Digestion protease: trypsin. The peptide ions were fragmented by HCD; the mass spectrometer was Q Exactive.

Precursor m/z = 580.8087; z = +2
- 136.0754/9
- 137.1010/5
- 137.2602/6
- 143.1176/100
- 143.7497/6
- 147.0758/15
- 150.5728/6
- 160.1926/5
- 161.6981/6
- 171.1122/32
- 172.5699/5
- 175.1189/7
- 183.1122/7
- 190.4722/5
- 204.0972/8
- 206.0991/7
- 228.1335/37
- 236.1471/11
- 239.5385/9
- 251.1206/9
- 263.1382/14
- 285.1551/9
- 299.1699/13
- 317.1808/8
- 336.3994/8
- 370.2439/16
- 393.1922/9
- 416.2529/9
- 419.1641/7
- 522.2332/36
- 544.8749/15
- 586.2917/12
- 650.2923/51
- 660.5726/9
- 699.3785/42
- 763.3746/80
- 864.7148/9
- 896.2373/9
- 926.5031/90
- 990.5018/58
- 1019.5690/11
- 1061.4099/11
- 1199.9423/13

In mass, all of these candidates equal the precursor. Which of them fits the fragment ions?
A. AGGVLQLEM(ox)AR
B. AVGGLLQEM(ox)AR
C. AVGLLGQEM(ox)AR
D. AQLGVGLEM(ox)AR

It is B, AVGGLLQEM(ox)AR. Ion matches (b and y): 5 for A, 9 for B, 7 for C and 3 for D.

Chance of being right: 0.99
Interpreted peaks:
175.1189 → y1
393.1922 → y3
522.2332 → y4
650.2923 → y5
763.3746 → y6
990.5018 → y9
171.1122 → b2
228.1335 → b3
285.1551 → b4
586.2917 → y5-CH4SO
699.3785 → y6-CH4SO
926.5031 → y9-CH4SO
143.1176 → a2